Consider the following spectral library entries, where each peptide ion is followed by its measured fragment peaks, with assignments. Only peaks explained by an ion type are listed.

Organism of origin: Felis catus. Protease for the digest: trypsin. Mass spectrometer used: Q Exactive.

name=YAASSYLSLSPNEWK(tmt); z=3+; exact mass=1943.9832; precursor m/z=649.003
m/z RelativeIntensity assignment
136.0760 999 immonium Y
159.0921 180 immonium W
173.1288 74 int LS-CO
201.1240 74 int LS
207.1131 237 a2
212.1036 201 int PN
223.1092 64 int SY-CO
230.1706 930 intact tag
235.1081 194 b2
251.1027 37 int SY
306.1461 39 b3
341.1462 94 int PNE
376.2764 919 y1
451.7514 73 y5 2+
562.3574 456 y2
691.4010 177 y3
805.4423 168 y4
885.4786 42 y5-NH3
902.4923 147 y5
989.5156 42 y6
//
Certainty: very high, 99%